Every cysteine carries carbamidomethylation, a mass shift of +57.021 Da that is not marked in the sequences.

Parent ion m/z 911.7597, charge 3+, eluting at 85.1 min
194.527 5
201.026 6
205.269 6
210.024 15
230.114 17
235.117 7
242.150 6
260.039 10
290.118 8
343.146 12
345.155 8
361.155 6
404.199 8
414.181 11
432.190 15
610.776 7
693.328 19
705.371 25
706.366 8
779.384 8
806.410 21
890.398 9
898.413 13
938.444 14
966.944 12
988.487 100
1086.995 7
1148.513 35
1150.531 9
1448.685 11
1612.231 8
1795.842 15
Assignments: y6+ at 705.37; y9+ at 988.49; y10+ at 1148.51; y16+ at 1795.84; y16++ at 898.41; y17++ at 966.94; b3+ at 230.11; b4+ at 361.16; b5+ at 432.19; b9+ at 938.44; b11+ at 1150.53; b14+ at 1448.69; b4-H2O+ at 343.15; b5-H2O+ at 414.18; a5+ at 404.20; int(HP) at 235.12; int(LQ) at 242.15; int(ASM) at 290.12
Putative peptide: AASMALQQHPDINAHCPADCSALVR
Match confidence: 90%
Alternative assignments: n/a
Calculated mass: 2732.2581 Da
Intensity explained: 70%

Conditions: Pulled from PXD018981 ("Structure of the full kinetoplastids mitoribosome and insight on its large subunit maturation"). Organisms in this study: Leishmania tarentolae and Trypanosoma cruzi cruzi. Enzyme used for proteolysis: trypsin. Instrument and fragmentation method: Q Exactive, HCD.